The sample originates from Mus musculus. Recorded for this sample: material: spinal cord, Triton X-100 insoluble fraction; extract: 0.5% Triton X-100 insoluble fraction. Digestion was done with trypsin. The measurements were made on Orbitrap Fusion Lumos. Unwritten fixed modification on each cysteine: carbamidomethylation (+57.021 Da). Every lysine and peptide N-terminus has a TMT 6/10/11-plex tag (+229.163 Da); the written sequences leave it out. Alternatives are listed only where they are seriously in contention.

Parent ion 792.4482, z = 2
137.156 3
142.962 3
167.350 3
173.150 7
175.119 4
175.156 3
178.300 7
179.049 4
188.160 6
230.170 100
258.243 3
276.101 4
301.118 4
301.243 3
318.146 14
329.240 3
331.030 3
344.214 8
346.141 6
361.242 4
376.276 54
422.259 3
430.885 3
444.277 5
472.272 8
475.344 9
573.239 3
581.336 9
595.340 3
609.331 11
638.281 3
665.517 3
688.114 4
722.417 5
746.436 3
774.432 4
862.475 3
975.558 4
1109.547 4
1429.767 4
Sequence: NQHLEEEVK
Match confidence: near certain, 99%
PTMs: only the fixed ones; Molecular formula: C63[13C]8H116N16[15N]2O22; Monoisotopic mass: 1582.8721 Da; Cleavages seen: 6 of 8; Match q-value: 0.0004; Protein: Serine/threonine-protein kinase MRCK alpha (Cdc42bpa, Q3UU96); Residues: 797-805; Protein's organism: Mus musculus; Measured neutral mass: 1582.882 Da
Fragment annotation:
m/z 230.17: tag ion
m/z 376.28: y1
m/z 609.33: b3
m/z 581.34: a3
m/z 475.34: y2
m/z 472.27: b2
m/z 344.21: b1
m/z 444.28: a2
m/z 722.42: b4
m/z 975.56: y6
m/z 1109.55: b7
m/z 862.48: y5